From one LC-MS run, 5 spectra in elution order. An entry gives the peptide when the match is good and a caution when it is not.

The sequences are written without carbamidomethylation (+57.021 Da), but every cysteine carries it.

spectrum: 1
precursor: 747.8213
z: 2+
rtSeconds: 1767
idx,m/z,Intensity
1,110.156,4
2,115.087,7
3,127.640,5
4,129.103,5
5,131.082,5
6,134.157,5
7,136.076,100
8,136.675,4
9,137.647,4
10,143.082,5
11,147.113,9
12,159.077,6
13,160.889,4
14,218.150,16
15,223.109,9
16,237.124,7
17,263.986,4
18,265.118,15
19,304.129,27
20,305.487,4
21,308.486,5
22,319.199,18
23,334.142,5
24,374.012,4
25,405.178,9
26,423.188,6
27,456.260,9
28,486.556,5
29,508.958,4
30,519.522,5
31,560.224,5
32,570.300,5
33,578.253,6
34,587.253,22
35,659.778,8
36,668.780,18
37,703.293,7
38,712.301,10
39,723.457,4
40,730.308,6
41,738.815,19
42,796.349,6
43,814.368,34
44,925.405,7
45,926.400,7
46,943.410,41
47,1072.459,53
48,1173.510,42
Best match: ASYTEEDENHTAK
Conf.: confident
Peak annotations: 136.076 [immonium Y], 1072.459 [y9], 1173.510 [y10], 943.410 [y8], 814.368 [y7], 304.129 [b3-H2O], 587.253 [y10++], 738.815 [parent-H2O++], 668.780 [y11++], 319.199 [y3], 218.150 [y2], 265.118 [int. YT], 712.301 [y12++], 405.178 [b4-H2O], 147.113 [y1], 456.260 [y4], 659.778 [y11-H2O++], 703.293 [y12-H2O++], 237.124 [int. YT-CO], 926.400 [y8-NH3], 925.405 [y8-H2O], 796.349 [y7-H2O], 159.077 [b2], 423.188 [b4], 578.253 [y10-H2O++], 129.103 [y1-H2O], 570.300 [y5], 131.082 [a2]

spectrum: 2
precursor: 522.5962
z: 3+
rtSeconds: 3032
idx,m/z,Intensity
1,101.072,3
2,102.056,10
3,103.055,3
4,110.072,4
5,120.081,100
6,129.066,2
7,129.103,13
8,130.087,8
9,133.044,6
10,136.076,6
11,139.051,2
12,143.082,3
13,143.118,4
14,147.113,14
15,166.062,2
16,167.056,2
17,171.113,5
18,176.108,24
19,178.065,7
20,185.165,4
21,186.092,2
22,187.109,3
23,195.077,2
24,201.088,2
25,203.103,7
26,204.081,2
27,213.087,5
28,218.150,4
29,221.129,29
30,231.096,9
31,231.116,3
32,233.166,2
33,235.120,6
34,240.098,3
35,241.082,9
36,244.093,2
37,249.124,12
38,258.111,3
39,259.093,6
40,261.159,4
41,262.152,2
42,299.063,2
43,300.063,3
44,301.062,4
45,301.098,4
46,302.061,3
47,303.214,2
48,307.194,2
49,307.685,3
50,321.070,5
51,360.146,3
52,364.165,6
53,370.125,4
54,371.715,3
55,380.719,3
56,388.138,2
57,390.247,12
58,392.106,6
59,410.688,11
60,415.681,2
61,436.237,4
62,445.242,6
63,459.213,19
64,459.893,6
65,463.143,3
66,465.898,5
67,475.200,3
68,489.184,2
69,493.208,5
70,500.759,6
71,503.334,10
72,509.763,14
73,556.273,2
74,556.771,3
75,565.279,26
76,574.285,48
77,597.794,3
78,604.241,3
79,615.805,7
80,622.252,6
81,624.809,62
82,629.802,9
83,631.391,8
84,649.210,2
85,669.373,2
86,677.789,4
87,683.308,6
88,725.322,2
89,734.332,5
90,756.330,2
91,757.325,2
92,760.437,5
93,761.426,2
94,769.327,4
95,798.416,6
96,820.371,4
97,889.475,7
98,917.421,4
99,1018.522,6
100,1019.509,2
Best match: [Acetyl]-KFTEEEEQLSRK
Conf.: likely
Competing matches: K[Acetyl]FTEEEEQLSRK, unlikely
Same sequence; the site is what is uncertain.
Peak annotations, taking the likeliest candidate: 120.081 [immonium F], 624.809 [y10++], 574.285 [y9++], 221.129 [int. FT-CO], 565.279 [y9-H2O++], 147.113 [y1], 509.763 [y8++], 129.103 [y1-H2O], 390.247 [y3], 249.124 [int. FT], 503.334 [y4], 102.056 [immonium E], 241.082 [int. EE-H2O], 631.391 [y5], 130.087 [y1-NH3], 615.805 [y10-H2O++], 889.475 [y7], 445.242 [y7++], 500.759 [y8-H2O++], 259.093 [int. EE], 1018.522 [y8], 760.437 [y6], 465.898 [y11+++], 171.113 [b1], 143.118 [a1], 436.237 [y7-H2O++], 370.125 [int. EEE-H2O], 101.072 [immonium Q], 307.685 [y5-NH3++], 258.111 [int. EQ], 231.116 [int. FT-H2O], 380.719 [y6++], 371.715 [y6-H2O++], 240.098 [int. EQ-H2O], 303.214 [y2], 388.138 [int. EEE], 489.184 [int. TEEE], 307.194 [y5-H2O++]

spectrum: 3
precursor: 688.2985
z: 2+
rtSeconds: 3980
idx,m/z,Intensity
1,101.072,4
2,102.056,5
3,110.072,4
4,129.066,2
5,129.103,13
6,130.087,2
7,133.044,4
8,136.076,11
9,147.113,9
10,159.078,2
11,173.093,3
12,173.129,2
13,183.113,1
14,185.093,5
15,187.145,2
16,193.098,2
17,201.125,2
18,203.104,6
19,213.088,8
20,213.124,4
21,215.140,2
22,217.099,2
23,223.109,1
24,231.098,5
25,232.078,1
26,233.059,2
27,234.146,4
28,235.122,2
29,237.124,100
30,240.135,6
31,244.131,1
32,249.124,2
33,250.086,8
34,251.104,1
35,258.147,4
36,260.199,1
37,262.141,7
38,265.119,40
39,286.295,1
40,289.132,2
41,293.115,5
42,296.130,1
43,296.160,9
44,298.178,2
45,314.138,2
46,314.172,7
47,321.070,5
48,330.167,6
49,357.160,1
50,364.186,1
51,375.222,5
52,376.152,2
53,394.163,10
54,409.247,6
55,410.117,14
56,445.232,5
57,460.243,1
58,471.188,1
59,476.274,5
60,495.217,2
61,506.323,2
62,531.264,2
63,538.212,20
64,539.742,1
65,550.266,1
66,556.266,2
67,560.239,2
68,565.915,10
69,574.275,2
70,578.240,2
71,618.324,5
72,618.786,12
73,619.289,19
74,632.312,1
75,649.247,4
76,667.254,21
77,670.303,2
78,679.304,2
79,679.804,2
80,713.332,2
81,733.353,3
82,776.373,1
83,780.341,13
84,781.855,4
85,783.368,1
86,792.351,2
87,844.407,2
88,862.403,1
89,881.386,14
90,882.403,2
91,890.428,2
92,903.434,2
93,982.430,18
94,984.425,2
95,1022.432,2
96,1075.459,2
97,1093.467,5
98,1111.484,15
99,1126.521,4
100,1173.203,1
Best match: TYETTLEKCCA
Conf.: confident
Peak annotations: 237.124 [a2], 265.119 [b2], 667.254 [y5], 538.212 [y4], 982.430 [y8], 1111.484 [y9], 410.117 [y3], 881.386 [y7], 780.341 [y6], 136.076 [immonium Y], 394.163 [b3], 250.086 [y2], 213.088 [int. ET-H2O], 240.135 [int. EK-H2O], 203.104 [int. TT], 1093.467 [y9-H2O], 321.070 [int. CC], 185.093 [int. TT-H2O], 293.115 [int. YE], 445.232 [int. ETTL], 102.056 [immonium E], 231.098 [int. ET], 1126.521 [b9], 258.147 [int. EK], 133.044 [immonium C(cam)], 649.247 [y5-H2O], 376.152 [b3-H2O], 187.145 [int. TL-CO], 289.132 [int. KC], 679.804 [parent-H2O++ isotope], 215.140 [int. TL], 679.304 [parent-H2O++], 578.240 [b5-H2O], 531.264 [int. LEKC], 495.217 [b4], 232.078 [y2-H2O]

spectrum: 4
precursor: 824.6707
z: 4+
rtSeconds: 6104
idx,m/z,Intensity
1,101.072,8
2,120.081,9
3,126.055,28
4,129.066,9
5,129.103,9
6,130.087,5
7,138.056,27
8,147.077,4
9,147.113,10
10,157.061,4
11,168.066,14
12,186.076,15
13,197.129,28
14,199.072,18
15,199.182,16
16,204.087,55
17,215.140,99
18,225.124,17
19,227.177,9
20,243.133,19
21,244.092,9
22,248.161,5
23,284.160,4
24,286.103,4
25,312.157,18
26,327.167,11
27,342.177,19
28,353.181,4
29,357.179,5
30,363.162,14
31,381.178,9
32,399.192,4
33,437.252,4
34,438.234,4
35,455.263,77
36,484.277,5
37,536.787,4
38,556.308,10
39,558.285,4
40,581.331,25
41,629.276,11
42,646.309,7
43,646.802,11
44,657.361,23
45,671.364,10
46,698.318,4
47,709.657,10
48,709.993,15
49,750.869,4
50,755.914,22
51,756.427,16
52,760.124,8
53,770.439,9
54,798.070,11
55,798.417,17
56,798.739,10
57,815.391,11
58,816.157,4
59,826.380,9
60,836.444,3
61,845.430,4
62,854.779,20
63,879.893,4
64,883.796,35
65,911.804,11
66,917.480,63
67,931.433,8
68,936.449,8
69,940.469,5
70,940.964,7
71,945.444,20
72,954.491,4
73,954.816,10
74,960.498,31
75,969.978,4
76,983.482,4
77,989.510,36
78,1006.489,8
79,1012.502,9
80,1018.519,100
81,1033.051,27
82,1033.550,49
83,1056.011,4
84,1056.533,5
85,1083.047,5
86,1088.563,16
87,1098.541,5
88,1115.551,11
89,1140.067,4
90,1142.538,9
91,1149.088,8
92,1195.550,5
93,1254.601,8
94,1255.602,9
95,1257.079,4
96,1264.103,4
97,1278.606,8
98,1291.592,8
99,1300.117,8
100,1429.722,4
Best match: ELSSETSGIARPEEGRPVVSGTGNDITTPPNK
Conf.: confident
Peak annotations: 1018.519 [y30+++], 215.140 [a2], 455.263 [y4], 917.480 [y27+++], 989.510 [y29+++], 883.796 [y26+++], 960.498 [y28+++], 197.129 [int. PV], 657.361 [y6], 854.779 [y25+++], 243.133 [b2], 312.157 [b3-H2O], 225.124 [b2-H2O], 798.070 [y23+++], 629.276 [b6-H2O], 556.308 [y5], 147.113 [y1], 1012.502 [b30+++], 770.439 [y7], 129.103 [y1-H2O], 1149.088 [b23++], 1254.601 [b25-H2O++], 1056.533 [y10], 130.087 [y1-NH3], 1083.047 [y21++], 1140.067 [b23-H2O++], 437.252 [y4-H2O], 438.234 [y4-NH3], 399.192 [b4-H2O]

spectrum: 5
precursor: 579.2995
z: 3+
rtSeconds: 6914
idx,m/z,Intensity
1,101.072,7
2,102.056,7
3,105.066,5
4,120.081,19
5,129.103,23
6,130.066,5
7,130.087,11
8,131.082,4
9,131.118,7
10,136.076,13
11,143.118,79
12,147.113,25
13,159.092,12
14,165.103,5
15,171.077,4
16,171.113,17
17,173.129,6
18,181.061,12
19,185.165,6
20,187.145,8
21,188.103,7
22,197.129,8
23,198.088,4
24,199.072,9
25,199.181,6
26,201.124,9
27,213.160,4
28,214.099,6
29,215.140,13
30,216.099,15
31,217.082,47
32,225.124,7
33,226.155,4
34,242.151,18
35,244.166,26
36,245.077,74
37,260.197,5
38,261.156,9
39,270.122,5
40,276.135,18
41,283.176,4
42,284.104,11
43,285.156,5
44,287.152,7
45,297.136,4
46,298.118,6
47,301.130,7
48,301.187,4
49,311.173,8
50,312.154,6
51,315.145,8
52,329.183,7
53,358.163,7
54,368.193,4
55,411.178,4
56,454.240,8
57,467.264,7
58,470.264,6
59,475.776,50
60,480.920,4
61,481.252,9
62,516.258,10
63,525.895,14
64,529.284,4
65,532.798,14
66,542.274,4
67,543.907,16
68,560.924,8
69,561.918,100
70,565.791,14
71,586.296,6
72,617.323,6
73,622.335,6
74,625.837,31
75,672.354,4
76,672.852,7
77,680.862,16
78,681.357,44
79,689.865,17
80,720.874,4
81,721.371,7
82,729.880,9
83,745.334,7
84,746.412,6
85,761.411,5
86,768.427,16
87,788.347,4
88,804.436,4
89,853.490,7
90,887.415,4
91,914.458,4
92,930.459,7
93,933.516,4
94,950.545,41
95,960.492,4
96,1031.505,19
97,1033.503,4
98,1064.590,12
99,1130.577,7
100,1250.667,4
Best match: DEIQWNPPRPEINK
Conf.: confident
Peak annotations: 245.077 [b2], 475.776 [y8++], 217.082 [a2], 681.357 [y11-NH3++], 950.545 [y8], 625.837 [y10++], 147.113 [y1], 129.103 [y1-H2O], 689.865 [y11++], 680.862 [y11-H2O++], 532.798 [y9++], 1064.590 [y9], 159.092 [immonium W], 130.087 [y1-NH3], 261.156 [y2], 853.490 [y7], 358.163 [b3], 467.264 [y8-NH3++], 102.056 [immonium E], 101.072 [immonium Q], 746.412 [y12++], 617.323 [y10-NH3++], 131.082 [y2++], 933.516 [y8-NH3], 1250.667 [y10], 542.274 [int. IQWN]

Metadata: The sample was prepared from Homo sapiens. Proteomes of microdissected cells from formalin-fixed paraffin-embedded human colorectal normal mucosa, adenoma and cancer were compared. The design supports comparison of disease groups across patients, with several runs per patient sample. Fragmented by HCD.